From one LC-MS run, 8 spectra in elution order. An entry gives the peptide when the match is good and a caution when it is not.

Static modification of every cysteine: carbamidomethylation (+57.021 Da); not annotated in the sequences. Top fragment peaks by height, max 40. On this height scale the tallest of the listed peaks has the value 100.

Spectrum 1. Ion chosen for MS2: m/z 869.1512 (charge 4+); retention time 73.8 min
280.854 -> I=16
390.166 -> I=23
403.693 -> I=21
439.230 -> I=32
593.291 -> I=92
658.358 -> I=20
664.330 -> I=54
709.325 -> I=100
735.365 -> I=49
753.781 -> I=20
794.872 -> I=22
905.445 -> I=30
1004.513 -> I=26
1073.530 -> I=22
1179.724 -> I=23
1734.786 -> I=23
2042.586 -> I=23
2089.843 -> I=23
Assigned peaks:
mz,ion
593.291,y(5)
664.330,y(6)
735.365,y(7)
709.325,b(6)
403.693,b(7)++
905.445,b(8)
1004.513,b(9)
1073.530,b(10)-H2O
390.166,int(PYE)
What it could be: {"NIHSEQPVVSQEYTDNGHEIMGSSVAAPYEGK": "60%"}

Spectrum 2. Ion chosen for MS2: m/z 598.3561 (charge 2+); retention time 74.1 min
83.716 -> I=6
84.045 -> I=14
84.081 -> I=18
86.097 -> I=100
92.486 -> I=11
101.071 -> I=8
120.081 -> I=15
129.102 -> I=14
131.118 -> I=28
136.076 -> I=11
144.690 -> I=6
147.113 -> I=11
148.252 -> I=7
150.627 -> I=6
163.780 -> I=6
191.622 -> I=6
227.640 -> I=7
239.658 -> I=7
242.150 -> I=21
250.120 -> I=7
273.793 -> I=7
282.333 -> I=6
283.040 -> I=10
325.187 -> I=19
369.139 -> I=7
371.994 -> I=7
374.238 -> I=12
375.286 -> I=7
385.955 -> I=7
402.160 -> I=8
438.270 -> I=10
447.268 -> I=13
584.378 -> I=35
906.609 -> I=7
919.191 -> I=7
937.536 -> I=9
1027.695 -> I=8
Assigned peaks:
mz,ion
147.113,y(1)
374.238,y(3)
584.378,y(5)
242.150,b(2)
129.102,y(1)-H2O
937.536,y(8)-NH3
325.187,int(PIN)
438.270,int(LPIN)
84.045,Imm-E-H2O
84.081,Imm-K-NH3
86.097,Imm-L/I
101.071,Imm-Q
What it could be: {"IQQELPINIK": "90%"}
Monoisotopic mass: 1194.6972 Da
Matched intensity: 55%
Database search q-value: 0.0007
Species: Sparus aurata
Stretches of unproven order: I1-Q2, Q3-L5, P6-I7, N8-I9

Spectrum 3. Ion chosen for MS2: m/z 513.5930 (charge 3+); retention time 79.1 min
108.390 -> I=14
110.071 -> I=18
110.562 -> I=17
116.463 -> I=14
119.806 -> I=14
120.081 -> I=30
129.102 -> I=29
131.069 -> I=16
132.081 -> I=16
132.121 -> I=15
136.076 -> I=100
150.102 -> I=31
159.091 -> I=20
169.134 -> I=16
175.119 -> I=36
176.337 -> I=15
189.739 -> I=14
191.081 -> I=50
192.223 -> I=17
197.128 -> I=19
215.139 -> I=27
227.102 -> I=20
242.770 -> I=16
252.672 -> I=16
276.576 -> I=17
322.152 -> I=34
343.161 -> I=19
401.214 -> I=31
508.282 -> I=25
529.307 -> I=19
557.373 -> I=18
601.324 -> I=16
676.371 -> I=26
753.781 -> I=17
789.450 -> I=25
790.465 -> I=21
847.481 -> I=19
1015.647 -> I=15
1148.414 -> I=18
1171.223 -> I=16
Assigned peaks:
mz,ion
175.119,y(1)
401.214,y(3)
529.307,y(4)
676.371,y(5)
789.450,y(6)
508.282,y(8)++
322.152,a(2)
120.081,Imm-F
136.076,Imm-Y
159.091,Imm-W
What it could be: {"YWSSPELFKPER": "99%"}
Monoisotopic mass: 1537.7565 Da
Matched intensity: 38%
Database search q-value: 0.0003
Species: Sparus aurata
Stretches of unproven order: Y1-S4, P5-E6, P10-E11

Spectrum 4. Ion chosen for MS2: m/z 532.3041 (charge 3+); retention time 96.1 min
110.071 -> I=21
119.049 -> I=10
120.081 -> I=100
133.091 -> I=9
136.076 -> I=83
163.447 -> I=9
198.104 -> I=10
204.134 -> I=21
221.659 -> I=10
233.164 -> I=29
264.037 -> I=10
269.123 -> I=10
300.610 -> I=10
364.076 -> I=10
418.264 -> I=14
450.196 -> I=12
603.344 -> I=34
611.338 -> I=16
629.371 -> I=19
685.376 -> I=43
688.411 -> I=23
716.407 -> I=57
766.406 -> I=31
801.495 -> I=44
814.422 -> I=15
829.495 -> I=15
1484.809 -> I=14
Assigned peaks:
mz,ion
204.134,y(2)
418.264,y(4)
603.344,y(6)
766.406,y(7)
716.407,b(6)
829.495,b(7)
688.411,a(6)
801.495,a(7)
450.196,int(YGQT)
120.081,Imm-F
136.076,Imm-Y
What it could be: {"LRELFGLYGQTIGK": "90%"}
Monoisotopic mass: 1593.8879 Da
Matched intensity: 64%
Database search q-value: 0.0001
Species: Sparus aurata
Stretches of unproven order: L1-G6, G9-Q10, T11-I12, G13-K14

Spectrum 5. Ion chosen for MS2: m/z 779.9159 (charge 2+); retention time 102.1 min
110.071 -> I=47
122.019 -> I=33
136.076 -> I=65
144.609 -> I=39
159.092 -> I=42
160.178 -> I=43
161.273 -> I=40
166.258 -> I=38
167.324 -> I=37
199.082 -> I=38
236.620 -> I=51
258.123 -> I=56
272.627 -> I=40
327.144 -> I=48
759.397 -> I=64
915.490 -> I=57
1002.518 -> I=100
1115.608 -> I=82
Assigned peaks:
mz,ion
759.397,y(6)
915.490,y(8)
1002.518,y(9)
1115.608,y(10)
258.123,b(2)
327.144,b(3)-H2O
159.092,Imm-W
What it could be: {"WASVLSGVVVEQER": "90%"}
Monoisotopic mass: 1557.8151 Da
Matched intensity: 49%
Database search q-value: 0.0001
Species: Sparus aurata
Stretches of unproven order: W1-A2, S3-V4, G7-V8, V9-R14

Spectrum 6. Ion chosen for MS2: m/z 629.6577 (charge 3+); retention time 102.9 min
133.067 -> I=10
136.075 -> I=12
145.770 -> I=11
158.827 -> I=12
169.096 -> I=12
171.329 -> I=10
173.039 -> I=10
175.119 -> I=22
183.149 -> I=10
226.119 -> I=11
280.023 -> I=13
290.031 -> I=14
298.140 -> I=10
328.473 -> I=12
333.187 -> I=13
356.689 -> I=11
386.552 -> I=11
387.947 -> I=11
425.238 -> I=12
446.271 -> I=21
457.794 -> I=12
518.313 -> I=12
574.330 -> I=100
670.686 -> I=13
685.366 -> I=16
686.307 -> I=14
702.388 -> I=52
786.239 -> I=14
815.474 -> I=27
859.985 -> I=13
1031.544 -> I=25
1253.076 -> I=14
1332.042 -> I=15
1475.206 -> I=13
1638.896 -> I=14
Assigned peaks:
mz,ion
175.119,y(1)
333.187,y(3)
446.271,y(4)
574.330,y(6)
702.388,y(7)
815.474,y(8)
1031.544,y(10)
686.307,b(7)
685.366,y(7)-NH3
What it could be: {"ASQQEAAAVSELQGALASR": "90%"}
Monoisotopic mass: 1885.9494 Da
Matched intensity: 48%
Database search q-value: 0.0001
Species: Sparus aurata
Stretches of unproven order: A1-A7, A8-V9, S10-E11, G14-A15, A17-S18

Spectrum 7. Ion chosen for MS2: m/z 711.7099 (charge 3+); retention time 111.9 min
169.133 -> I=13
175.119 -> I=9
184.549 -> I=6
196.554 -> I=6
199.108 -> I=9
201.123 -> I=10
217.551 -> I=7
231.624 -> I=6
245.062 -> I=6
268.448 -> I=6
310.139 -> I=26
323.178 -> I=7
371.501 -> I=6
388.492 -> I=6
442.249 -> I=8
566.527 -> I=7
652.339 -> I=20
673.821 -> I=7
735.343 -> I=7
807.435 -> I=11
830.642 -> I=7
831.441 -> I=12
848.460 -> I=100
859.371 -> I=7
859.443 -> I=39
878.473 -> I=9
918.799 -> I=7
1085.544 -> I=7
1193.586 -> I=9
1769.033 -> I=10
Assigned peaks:
mz,ion
175.119,y(1)
652.339,y(5)
848.460,y(7)
859.443,b(8)
1085.544,b(10)
831.441,y(7)-NH3
201.123,int(LS)
What it could be: {"VAHFLSGFPETVPVYTVNR": "90%"}
Monoisotopic mass: 2132.1055 Da
Matched intensity: 50%
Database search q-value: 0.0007
Species: Sparus aurata
Stretches of unproven order: V1-F8, P9-E10, T11-V12, P13-V14, Y15-N18

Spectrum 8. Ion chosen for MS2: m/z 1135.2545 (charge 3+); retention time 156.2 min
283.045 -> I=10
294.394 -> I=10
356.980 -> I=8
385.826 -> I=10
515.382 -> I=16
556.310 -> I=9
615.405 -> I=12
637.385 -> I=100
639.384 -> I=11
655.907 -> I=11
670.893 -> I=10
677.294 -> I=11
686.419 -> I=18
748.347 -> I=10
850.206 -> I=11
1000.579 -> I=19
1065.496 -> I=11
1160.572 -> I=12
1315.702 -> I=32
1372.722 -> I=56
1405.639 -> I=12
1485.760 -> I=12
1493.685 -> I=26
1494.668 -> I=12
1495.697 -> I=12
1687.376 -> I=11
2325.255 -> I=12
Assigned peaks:
mz,ion
686.419,y(6)
1000.579,y(9)
1315.702,y(12)
1372.722,y(13)
1065.496,b(10)
1493.685,b(14)
556.310,y(5)-NH3
1160.572,b(11)-H2O
What it could be: {"AAGFDVDLEFLDEALIALQGPSMSQVLQQGLK": "60%"}

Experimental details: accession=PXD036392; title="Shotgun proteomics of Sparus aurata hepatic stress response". Origin (species): Sparus aurata. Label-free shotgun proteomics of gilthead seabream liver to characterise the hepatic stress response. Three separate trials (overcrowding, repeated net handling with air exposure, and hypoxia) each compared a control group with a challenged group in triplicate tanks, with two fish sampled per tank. Recorded for this sample: material: liver; trial: overcrowding; time: 54 days. The peptides come from proteins digested with trypsin. The peptides were measured on Q Exactive.